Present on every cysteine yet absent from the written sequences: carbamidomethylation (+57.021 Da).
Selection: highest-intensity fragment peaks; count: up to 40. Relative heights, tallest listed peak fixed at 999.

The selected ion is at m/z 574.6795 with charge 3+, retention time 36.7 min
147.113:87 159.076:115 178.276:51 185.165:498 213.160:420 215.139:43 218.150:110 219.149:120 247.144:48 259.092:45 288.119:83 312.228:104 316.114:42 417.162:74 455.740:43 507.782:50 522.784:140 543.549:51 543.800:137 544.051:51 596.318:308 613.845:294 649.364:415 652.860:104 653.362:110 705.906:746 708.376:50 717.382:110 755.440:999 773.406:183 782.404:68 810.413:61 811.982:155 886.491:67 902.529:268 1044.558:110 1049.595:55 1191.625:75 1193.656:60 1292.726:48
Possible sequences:
  VLVLAPTRELANQVAK	highly likely, 90%
Mods: none | Molecular formula: C77H136N22O22 | Calculated monoisotopic mass: 1721.0200 Da | Explained intensity: 58% | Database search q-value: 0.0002 | Precursor neutral mass: 1721.017 Da | Order not shown by the fragments: P6-V14
Fragment assignments:
ion	m/z
y1 +K	147.113
y2 +A	218.150
y11^2	613.845
y12^2 +A	649.364
y13^2 +L	705.906
y14^2 +V	755.440
y15^2 +L	811.982
b2 +VL	213.160
b3 +V	312.228
a2	185.165
Further peaks fit a co-eluting peptide: TGEEIFGTIGMRPNAK, 3+, precursor 574.29. Ions: b2 159.076, b3 288.119, b4 417.162, y7 773.406, y8 886.491, y10 1044.558, y11 1191.625

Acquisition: The study covers Homo sapiens and Mus musculus. Recorded for this sample: genotype: JMJD5 catalytically dead mutant. The peptides come from proteins digested with trypsin. Data were collected with HCD fragmentation on Orbitrap Fusion Lumos.